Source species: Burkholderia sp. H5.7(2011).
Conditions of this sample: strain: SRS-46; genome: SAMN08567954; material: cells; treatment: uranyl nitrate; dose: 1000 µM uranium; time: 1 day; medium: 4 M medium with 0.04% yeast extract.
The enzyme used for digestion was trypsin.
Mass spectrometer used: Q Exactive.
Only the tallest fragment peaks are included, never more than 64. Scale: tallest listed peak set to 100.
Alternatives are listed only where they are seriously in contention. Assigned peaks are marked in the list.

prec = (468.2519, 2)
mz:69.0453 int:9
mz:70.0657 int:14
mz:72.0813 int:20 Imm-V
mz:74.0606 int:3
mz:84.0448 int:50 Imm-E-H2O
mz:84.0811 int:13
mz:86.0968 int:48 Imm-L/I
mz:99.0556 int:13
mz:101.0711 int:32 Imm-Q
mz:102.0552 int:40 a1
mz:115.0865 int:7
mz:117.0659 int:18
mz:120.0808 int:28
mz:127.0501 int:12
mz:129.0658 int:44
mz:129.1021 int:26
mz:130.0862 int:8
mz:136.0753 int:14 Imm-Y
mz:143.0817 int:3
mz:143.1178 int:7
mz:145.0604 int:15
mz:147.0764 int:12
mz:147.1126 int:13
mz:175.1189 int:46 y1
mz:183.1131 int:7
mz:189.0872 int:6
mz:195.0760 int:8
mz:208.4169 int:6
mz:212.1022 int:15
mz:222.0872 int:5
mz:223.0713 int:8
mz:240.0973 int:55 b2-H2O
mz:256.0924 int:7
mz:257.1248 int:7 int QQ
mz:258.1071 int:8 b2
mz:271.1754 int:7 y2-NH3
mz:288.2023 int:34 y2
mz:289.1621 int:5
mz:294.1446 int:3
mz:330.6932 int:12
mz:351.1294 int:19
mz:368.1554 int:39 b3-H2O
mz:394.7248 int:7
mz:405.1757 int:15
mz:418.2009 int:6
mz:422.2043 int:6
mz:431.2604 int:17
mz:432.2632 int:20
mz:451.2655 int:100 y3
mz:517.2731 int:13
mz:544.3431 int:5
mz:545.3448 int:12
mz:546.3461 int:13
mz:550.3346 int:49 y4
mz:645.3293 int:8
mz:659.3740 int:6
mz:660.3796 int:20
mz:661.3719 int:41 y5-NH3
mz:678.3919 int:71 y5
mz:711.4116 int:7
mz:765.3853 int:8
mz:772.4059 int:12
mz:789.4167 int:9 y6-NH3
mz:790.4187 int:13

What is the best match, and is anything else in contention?
  EQQVYLR, probability 99%

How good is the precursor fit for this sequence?
With a calculated m/z of 468.2509, the error comes to +2.2 ppm.

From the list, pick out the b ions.
b2.

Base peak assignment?
The m/z 451.2655 peak is y3, meaning the last 3 residues (YLR), charge 1+.

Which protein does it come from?
Large ribosomal subunit protein uL10 (rplJ, A0AB74D499, Burkholderia ubonensis), residues 47 to 53 (other genes whose proteins hold it: 1).